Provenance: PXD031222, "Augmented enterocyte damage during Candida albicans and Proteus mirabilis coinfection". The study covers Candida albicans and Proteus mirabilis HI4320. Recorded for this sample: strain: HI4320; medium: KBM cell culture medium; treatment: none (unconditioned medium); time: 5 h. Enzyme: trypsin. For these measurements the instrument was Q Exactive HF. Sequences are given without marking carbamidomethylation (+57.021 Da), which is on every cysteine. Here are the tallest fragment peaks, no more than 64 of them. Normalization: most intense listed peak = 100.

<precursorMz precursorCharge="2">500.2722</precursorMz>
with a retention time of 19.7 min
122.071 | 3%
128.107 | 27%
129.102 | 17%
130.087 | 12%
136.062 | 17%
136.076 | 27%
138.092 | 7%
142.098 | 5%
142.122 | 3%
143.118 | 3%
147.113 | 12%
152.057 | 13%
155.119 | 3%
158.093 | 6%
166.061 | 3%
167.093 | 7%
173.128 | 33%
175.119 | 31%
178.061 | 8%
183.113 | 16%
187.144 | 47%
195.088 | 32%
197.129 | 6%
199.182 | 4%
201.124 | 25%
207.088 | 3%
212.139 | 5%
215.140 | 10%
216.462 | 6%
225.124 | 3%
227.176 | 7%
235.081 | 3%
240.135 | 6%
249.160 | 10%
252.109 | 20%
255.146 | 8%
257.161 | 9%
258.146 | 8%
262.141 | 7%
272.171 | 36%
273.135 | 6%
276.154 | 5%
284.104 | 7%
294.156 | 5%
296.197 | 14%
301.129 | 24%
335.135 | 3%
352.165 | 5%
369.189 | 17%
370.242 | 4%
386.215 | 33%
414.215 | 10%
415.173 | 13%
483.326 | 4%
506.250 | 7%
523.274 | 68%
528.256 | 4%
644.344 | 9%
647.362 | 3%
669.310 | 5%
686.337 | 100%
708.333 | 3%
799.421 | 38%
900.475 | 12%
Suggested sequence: VTIYHNPR 99%
Modifications: none
Formula: C45H70N14O12
Monoisotopic mass: 998.5298 Da
Matched intensity: 69%
Cleavages seen: 7 of 7
Observed mass: 998.530 Da
Peaks accounted for: 686.337 y5; 523.274 y4; 187.144 internal TI-CO; 799.421 y6; 272.171 y2; 386.215 y3; 173.128 a2; 175.119 y1; 136.076 Imm-Y; 201.124 b2; 301.129 internal YH; 252.109 internal HN; 369.189 y3-NH3; 183.113 b2-H2O; 296.197 b3-H2O; 415.173 internal YHN; 900.475 y7; 414.215 internal IYH; 215.140 internal TI; 255.146 y2-NH3; 262.141 y4²⁺; 506.250 y4-NH3; 273.135 internal YH-CO; 197.129 internal TI-H2O; 158.093 y1-NH3; 669.310 y5-NH3; 528.256 internal IYHN